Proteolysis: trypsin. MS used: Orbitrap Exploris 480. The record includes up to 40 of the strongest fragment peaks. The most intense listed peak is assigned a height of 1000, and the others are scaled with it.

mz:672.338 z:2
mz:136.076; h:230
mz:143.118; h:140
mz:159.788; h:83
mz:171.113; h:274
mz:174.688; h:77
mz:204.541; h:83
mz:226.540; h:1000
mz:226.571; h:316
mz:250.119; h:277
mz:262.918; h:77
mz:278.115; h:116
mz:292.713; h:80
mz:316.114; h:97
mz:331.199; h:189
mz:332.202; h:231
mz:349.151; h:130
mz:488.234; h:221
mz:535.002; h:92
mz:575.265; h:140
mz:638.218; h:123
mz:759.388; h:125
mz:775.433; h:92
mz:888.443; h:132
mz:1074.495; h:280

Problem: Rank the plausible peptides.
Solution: AVVGEEALSPEDK
Assignment confidence: 99%

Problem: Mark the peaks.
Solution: 1074.50: y10, 171.11: b2, 488.23: y4, 575.27: y5, 143.12: a2, 888.44: y8, 759.39: y7, 316.11: int GEE

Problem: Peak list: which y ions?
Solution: y4, y5, y7, y8 and y10.

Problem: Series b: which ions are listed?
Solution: b2.